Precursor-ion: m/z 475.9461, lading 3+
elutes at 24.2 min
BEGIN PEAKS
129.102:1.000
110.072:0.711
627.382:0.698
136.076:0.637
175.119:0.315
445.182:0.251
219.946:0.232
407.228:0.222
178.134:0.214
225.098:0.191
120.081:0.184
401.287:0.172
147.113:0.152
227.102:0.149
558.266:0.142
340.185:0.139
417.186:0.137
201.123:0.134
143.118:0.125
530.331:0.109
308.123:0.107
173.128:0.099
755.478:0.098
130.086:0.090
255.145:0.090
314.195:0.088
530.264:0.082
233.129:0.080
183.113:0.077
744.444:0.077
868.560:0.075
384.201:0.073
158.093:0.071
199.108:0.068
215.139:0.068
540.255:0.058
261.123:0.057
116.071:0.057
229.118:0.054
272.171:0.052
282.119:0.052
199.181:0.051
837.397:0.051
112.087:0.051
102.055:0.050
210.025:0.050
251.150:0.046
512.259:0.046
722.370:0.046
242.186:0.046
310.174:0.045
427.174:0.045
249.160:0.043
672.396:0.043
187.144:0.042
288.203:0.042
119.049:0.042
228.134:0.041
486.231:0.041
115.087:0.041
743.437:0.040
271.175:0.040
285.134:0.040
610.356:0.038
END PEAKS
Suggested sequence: HSGYILKPELLR (confidence 99%)
Modifications: none
Calculated monoisotopic mass: 1424.8140 Da
Source protein: Phosphoinositide phospholipase C (PF3D7_1013500, Q8IJR0)
Residues: 1076-1087
Precursor neutral mass: 1424.816 Da
Fragment assignments: 102.055 (imm. E) | 110.072 (imm. H) | 112.087 (imm. R-17) | 136.076 (imm. Y) | 158.093 (y1-17) | 175.119 (y1) | 199.108 (internal PE-28) | 225.098 (b2) | 227.102 (internal PE) | 242.186 (internal LK) | 271.175 (y2-17) | 282.119 (b3) | 288.203 (y2) | 308.123 (internal SGY) | 314.195 (y5^2) | 340.185 (internal PEL) | 401.287 (y3) | 417.186 (a4) | 427.174 (b4-18) | 445.182 (b4) | 530.331 (y4) | 540.255 (b5-18) | 558.266 (b5) | 610.356 (y5-17) | 627.382 (y5) | 755.478 (y6) | 868.560 (y7)

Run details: The origin of the sample is Plasmodium falciparum 3D7. Conditions of this sample: genotype: episomal PfRbx1-myc expression; treatment: Myc-Trap immunoprecipitation; extract: anti-Myc immunoprecipitate eluate. The digesting enzyme was trypsin. MS instrument: Q Exactive HF | fragmentation: HCD.